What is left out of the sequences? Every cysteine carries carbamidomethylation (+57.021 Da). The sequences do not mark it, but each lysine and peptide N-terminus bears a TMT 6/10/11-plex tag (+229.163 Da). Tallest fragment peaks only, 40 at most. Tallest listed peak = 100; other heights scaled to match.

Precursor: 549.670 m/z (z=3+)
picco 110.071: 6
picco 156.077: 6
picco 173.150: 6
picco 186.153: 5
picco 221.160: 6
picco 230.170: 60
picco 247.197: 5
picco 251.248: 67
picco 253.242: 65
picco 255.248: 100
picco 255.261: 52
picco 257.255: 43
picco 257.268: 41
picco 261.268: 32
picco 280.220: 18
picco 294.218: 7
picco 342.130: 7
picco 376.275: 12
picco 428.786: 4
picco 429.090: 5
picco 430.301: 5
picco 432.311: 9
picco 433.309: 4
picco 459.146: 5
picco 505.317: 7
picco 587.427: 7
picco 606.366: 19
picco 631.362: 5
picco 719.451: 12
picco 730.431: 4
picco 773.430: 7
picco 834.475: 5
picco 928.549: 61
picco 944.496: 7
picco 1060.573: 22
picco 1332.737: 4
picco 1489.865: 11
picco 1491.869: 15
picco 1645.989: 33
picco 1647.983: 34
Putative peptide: KPEDITEK
Assignment confidence: 99%
Calculated monoisotopic mass: 1645.9859 Da | Cleavages seen: 6 of 7 | From protein: NOP2 nucleolar protein homolog (yeast) (A0A3Q2DKW4) | Location: 60-67 | Neutral mass: 1645.988 Da
Peak labels: 230.170: tag ion, 294.218: b1^2, 376.275: y1, 505.317: y2, 587.427: b1, 606.366: y3, 719.451: y4, 834.475: y5, 928.549: b4, 1060.573: y7

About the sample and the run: Sample organism: Cyprinodon variegatus. Conditions of this sample: run type: fraction series; material: liver; sex: male; TMT mix: 5 ethinyl estradiol 100 ng/L pools and 5 solvent control (DMSO) pools; time: 7 days exposure. Enzymatic digestion was performed using trypsin. Instrument: LTQ Orbitrap Elite.